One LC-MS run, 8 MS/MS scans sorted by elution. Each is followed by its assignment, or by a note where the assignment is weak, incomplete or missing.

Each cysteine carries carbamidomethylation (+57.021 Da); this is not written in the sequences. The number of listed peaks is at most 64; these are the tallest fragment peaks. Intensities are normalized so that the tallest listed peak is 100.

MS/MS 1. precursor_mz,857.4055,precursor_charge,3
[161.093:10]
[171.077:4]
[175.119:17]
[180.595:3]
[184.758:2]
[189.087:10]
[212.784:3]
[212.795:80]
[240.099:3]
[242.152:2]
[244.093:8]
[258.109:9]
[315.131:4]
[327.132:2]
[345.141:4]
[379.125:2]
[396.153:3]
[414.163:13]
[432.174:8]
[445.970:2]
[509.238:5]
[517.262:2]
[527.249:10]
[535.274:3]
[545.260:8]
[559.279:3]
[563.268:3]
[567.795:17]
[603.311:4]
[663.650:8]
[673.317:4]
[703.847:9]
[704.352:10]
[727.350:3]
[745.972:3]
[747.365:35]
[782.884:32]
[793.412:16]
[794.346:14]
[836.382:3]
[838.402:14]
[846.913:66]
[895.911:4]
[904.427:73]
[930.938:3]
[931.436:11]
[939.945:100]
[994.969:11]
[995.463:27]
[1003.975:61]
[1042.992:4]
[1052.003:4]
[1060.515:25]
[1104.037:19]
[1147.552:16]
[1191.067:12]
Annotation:
a2	161.093
b2-H2O	171.077
y1	175.119
b2	189.087
int. LQ	242.152
int. DQ	244.093
b3-H2O	258.109
int. QAD	315.131
b4-H2O	345.141
b5-H2O	432.174
a6	535.274
b6-H2O	545.260
y11-NH3^2	559.279
b6	563.268
y11^2	567.795
y12^2	603.311
b7-H2O	673.317
y14^2	703.847
y14^2 isotope	704.352
y7	727.350
y15^2	747.365
y16^2	782.884
y17-NH3^2	838.402
y17^2	846.913
y18-NH3^2	895.911
y18^2	904.427
y19-H2O^2	930.938
y19-NH3^2	931.436
y19^2	939.945
y20-H2O^2	994.969
y20-NH3^2	995.463
y20^2	1003.975
y21-NH3^2	1052.003
y21^2	1060.515
y22^2	1104.037
y23^2	1147.552
y24^2	1191.067
Ranking:
#1 TSSSSLQADQASSNAPGPRPSSGSHR via the M+1 peak (0.99)
Observed mass: 2569.195 Da (M+1 peak)

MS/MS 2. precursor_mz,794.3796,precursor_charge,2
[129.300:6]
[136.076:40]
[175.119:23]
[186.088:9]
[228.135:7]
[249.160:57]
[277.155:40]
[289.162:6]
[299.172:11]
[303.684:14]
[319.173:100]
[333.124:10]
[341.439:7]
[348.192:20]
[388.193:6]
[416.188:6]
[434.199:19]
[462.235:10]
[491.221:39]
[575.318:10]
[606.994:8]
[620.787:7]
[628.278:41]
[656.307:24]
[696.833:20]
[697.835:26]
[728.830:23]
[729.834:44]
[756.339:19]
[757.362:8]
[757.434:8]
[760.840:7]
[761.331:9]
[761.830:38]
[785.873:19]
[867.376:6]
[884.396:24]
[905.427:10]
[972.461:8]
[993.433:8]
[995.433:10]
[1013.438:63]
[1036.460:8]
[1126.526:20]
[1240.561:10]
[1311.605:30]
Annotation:
imm Y	136.076
y1	175.119
int. AN	186.088
int. NI	228.135
a2	249.160
b2	277.155
int. LAN	299.172
y3	319.173
b3	348.192
y4-H2O	416.188
y4	434.199
b4	462.235
y5	491.221
b5	575.318
y11^2	620.787
y6	628.278
y12^2	656.307
y7	756.339
prec-NH3^2	785.873
y8-NH3	867.376
y8	884.396
y9-H2O	995.433
y9	1013.438
y10	1126.526
y11	1240.561
y12	1311.605
Ranking:
#1 YLANIEQQHGN(+0.98)SGR (0.99)
Error: +0.6 ppm; Observed mass: 1586.745 Da

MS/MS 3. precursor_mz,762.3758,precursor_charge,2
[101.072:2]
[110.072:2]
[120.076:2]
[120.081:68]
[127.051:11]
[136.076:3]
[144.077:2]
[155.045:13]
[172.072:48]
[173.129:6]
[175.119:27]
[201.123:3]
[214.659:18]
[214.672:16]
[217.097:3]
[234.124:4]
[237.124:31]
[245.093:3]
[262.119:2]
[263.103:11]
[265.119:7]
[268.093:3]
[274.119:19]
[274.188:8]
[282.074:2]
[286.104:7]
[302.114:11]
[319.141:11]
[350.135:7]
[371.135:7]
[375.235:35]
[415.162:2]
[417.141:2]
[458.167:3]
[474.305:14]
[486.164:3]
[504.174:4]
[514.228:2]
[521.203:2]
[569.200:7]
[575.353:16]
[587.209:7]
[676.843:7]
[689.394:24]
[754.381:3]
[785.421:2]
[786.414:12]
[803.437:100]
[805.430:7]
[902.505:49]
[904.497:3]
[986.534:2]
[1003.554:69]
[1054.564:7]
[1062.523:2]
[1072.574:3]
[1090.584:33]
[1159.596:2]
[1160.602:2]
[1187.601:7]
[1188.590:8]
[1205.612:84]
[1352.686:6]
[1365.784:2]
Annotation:
imm F	120.081
a2	144.077
b2-NH3	155.045
b2	172.072
int. TV-CO	173.129
y1	175.119
int. TV	201.123
int. NF-CO	234.124
int. NF	262.119
int. FN(+0.98)	263.103
y2	274.188
b3-NH3	302.114
b3	319.141
int. FN(+0.98)S	350.135
y3	375.235
b4-NH3	417.141
y4	474.305
b5-NH3	504.174
b5	521.203
y5	575.353
y12^2	676.843
y6	689.394
y7-H2O	785.421
y7-NH3	786.414
y7	803.437
y8	902.505
y9-NH3	986.534
y9	1003.554
y10-H2O	1072.574
y10	1090.584
y11-H2O	1187.601
y11-NH3	1188.590
y11	1205.612
y12	1352.686
Ranking:
#1 GNFN(+0.98)STVNNTVTVR (0.99)
Error: -0.4 ppm; Observed mass: 1522.737 Da

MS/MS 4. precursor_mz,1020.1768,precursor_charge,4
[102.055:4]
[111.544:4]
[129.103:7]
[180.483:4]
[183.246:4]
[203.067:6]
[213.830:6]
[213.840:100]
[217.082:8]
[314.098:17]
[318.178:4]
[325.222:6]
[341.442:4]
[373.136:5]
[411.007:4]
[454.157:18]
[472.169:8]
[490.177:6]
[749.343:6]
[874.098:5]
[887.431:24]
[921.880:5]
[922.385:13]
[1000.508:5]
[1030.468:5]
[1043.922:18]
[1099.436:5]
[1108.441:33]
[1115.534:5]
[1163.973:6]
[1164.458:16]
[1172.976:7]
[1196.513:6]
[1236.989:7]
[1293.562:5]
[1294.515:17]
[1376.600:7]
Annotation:
imm E	102.055
y1-H2O	129.103
b2	203.067
b3-H2O	314.098
y3	318.178
int. PVK	325.222
int. DEQ	373.136
b5-H2O	472.169
b5	490.177
y7	749.343
y17^2	921.880
y17^2 isotope	922.385
y19^2	1043.922
y20-H2O^2	1099.436
y10	1108.441
y21-NH3^2	1163.973
y33^3	1196.513
y22^2	1236.989
y12	1293.562
y23^2	1294.515
b14	1376.600
Ranking:
#1 DSESAPVKGGTMTDLDEQEDESMETTGKDEDENSTGNK via the M+1 peak (0.90)
Observed mass: 4076.678 Da (M+1 peak)

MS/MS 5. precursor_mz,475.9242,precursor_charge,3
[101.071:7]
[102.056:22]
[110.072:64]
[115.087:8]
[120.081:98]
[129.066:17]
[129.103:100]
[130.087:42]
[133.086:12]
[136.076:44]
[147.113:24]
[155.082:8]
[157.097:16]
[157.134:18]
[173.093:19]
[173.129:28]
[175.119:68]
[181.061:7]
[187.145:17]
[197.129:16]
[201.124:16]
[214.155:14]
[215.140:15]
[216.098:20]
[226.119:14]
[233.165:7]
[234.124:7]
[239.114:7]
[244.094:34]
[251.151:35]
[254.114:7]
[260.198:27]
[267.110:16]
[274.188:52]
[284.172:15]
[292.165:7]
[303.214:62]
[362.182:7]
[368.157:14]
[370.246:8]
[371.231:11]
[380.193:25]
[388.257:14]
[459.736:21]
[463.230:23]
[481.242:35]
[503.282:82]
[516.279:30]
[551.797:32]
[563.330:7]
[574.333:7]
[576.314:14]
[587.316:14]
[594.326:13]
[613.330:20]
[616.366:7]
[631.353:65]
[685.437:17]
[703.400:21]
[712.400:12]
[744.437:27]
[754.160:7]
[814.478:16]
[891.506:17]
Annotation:
imm Q	101.071
imm E	102.056
imm H	110.072
y1-H2O	129.103
y1-NH3	130.087
y1	147.113
b2	251.151
y2	260.198
int. HET	368.157
y3-H2O	370.246
y3-NH3	371.231
b3	380.193
y3	388.257
b4-H2O	463.230
b4	481.242
y4	503.282
b5-H2O	576.314
b5	594.326
y5	616.366
y6	703.400
Ranking:
#1 IHETIESIN(+0.98)QLK (0.99)
Error: -0.2 ppm; Observed mass: 1424.751 Da

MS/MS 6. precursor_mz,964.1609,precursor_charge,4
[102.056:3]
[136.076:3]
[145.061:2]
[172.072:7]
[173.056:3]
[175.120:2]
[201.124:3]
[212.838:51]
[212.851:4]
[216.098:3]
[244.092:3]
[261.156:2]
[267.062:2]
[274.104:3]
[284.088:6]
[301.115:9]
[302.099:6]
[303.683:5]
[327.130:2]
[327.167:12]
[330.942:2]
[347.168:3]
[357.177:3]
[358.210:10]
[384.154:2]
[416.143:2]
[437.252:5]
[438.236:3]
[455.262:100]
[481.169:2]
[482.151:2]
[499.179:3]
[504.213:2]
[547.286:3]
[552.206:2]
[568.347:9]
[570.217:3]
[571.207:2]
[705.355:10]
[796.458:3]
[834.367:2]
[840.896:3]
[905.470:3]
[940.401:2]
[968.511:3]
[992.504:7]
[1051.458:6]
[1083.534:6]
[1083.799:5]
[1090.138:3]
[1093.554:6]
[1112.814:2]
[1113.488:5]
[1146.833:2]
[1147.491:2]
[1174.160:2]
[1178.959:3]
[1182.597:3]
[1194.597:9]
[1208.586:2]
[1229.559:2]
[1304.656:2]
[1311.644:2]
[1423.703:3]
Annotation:
imm E	102.056
a2	145.061
int. NG	172.072
b2	173.056
int. NT	216.098
int. EN	244.092
y2	261.156
a3	274.104
b3-H2O	284.088
int. GEN	301.115
b3	302.099
y3	358.210
b4	416.143
y4-H2O	437.252
y4-NH3	438.236
y4	455.262
b5-H2O	499.179
y5	568.347
b6-H2O	570.217
y7	796.458
y9	968.511
y10	1083.534
y11	1182.597
y12	1311.644
Ranking:
#1 N(+0.98)GENTANGEENGAHTIANNHTDM(+15.99)MEVDGDVEIPPNK via the M+2 peak (0.80)
#2 NGEN(+0.98)TANGEENGAHTIANNHTDM(+15.99)MEVDGDVEIPPNK via the M+2 peak (0.05)
#3 something unlisted (0.15)
Observed mass: 3852.614 Da (M+2 peak)

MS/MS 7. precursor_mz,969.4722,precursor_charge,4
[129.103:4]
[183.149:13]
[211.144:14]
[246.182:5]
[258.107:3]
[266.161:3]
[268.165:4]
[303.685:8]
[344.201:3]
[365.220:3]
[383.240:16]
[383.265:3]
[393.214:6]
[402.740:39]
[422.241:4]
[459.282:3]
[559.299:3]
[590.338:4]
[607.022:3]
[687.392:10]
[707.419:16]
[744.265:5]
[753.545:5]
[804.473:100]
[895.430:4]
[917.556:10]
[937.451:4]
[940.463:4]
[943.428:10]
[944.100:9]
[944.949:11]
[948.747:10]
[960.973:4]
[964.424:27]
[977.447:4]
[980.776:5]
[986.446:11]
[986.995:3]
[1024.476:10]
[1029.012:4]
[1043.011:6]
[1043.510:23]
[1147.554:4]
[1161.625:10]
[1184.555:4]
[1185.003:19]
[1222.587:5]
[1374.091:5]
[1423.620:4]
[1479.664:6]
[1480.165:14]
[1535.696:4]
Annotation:
a2	183.149
b2	211.144
y2	246.182
int. HK	266.161
int. PLG	268.165
y3	383.240
y7^2	402.740
int. PPQV	422.241
y8^2	459.282
int. PPQVH	559.299
int. PQVHK	590.338
int. PPQVHK	687.392
y6	707.419
y7	804.473
y16^2	895.430
y8	917.556
b27^3	943.428
b18^2	944.949
b28^3	986.446
b20^2	1043.011
b20^2 isotope	1043.510
b22-NH3^2	1147.554
y10	1161.625
b29^2	1535.696
Ranking:
#1 LPLGGWAEDGQSASRHPEPVPEEGSEDELPPQVHKV via the M+1 peak (0.90)
Observed mass: 3873.860 Da (M+1 peak)

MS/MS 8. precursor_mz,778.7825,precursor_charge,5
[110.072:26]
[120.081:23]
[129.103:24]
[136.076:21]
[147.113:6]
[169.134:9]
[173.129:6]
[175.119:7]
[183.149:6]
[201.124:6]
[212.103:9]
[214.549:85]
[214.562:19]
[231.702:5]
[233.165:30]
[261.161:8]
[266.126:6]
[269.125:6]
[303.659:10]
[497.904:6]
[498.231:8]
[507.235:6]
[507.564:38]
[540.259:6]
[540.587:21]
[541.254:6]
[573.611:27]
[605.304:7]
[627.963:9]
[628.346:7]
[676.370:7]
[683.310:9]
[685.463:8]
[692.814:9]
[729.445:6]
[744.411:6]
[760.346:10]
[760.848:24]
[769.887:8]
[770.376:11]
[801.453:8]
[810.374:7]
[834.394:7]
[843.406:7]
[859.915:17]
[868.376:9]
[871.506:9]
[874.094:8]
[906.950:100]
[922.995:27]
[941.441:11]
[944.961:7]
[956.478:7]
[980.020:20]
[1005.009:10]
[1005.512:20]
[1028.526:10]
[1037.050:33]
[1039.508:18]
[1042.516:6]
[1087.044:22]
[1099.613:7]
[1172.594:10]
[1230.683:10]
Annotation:
imm H	110.072
y1-H2O	129.103
imm Y	136.076
y1	147.113
int. TV-CO	173.129
int. TV	201.124
b2	266.126
int. PGN	269.125
b6-H2O^2	303.659
b14^3	507.564
b15^3	540.587
b16^3	573.611
b17^3	627.963
b13-H2O^2	683.310
y6	729.445
b14^2	760.848
b15^2	810.374
b16^2	859.915
b8	868.376
y15^2	906.950
b17^2	941.441
y16^2	956.478
y17^2	1005.009
y17^2 isotope	1005.512
b19^2	1039.508
Ranking:
#1 HQGTVTEDKN(+0.98)NASHVVYPVPGNLEEEEWVRPVMK (0.45)
#2 HQGTVTEDKNN(+0.98)ASHVVYPVPGNLEEEEWVRPVMK (0.40)
#3 something unlisted (0.15)
Observed mass: 3888.876 Da

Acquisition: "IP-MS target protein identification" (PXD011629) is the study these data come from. Antibody cross-linked to CNBr-activated Sepharose 4B, pull-down from membrane or nuclear extracts; target band excised from Coomassie-stained SDS-PAGE, in-gel digested; LC-MS/MS on Q Exactive or LTQ Orbitrap Velos. Sample conditions: material: SDS-PAGE gel band of immunoprecipitate; treatment: immunoprecipitation with monoclonal antibody; extract: antibody pull-down, in-gel digest. The peptides come from proteins digested with trypsin. The peptide ions were fragmented by HCD.